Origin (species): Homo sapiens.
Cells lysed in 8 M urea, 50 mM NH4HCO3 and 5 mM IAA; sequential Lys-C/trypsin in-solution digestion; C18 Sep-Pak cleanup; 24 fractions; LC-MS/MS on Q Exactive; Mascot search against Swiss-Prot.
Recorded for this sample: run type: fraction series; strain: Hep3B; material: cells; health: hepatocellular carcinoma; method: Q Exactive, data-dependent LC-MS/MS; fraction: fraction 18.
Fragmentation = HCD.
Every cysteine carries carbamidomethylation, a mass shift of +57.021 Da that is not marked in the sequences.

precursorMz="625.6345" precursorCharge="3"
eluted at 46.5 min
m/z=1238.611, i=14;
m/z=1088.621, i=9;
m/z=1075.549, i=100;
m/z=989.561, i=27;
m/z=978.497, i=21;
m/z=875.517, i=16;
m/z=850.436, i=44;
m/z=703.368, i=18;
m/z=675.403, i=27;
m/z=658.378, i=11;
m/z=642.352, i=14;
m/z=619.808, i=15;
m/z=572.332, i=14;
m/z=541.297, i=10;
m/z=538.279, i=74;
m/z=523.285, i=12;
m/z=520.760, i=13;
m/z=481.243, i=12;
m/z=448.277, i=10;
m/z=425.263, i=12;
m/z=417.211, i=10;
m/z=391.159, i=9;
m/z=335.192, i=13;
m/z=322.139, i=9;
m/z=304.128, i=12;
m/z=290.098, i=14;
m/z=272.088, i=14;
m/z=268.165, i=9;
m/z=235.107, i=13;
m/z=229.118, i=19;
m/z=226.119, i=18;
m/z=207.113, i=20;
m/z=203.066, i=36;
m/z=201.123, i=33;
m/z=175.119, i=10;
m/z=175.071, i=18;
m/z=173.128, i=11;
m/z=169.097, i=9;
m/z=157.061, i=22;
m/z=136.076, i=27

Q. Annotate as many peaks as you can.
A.
- y1, 175.119
- y3, 425.263
- y4, 572.332
- y5, 703.368
- y6, 850.436
- y7, 978.497
- y8, 1075.549
- y8 2+, 538.279
- y9, 1238.611
- y9 2+, 619.808
- b2, 203.066
- b3, 290.098
- y6-NH3 2+, 417.211
- y7-NH3 2+, 481.243
- b3-H2O, 272.088
- a2, 175.071
- int SL-CO, 173.128
- int SL, 201.123
- int SF-CO, 207.113
- int PQ, 226.119
- int SF, 235.107
- int SFS-H2O, 304.128
- int SFS, 322.139
- immonium Y, 136.076

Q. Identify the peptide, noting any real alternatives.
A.
  SDSFSLYPQFMFHLR: very strong, 99%

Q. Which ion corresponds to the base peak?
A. The peak at m/z 1075.549 is y8: the last 8 residues (PQFMFHLR), charge 1+.